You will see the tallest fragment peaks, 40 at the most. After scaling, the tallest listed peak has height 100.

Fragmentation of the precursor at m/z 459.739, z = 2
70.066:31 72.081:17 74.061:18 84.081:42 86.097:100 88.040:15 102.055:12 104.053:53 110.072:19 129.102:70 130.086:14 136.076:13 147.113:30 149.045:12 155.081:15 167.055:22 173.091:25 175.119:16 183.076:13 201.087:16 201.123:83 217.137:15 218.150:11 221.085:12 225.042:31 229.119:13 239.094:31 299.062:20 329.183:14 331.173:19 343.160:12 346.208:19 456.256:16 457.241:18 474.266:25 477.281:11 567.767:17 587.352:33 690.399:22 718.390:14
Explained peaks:
| m/z | ion |
|---|---|
| 147.113 | y1 |
| 218.150 | y2 |
| 346.208 | y3 |
| 474.266 | y4 |
| 587.352 | y5 |
| 718.390 | y6 |
| 201.087 | b2 |
| 129.102 | y1-H2O |
| 130.086 | y1-NH3 |
| 201.123 | y2-NH3 |
| 329.183 | y3-NH3 |
| 456.256 | y4-H2O |
| 457.241 | y4-NH3 |
| 183.076 | b2-H2O |
| 102.055 | a1 |
| 173.091 | a2 |
| 84.081 | immonium K-NH3 |
| 86.097 | immonium L/I |
| 104.053 | immonium M |
Leading candidate: EAMLQQAK (almost certain)
Molecular formula: C38H67N11O13S; Explained intensity: 61%; Bond coverage: 6 of 7; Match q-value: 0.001; Stretches of unproven order: E1-A2

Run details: The sample was prepared from Drosophila melanogaster. Sample details: material: whole adult flies; extract: anti-GFP immunoprecipitate. Protease: trypsin. The instrument was Q Exactive.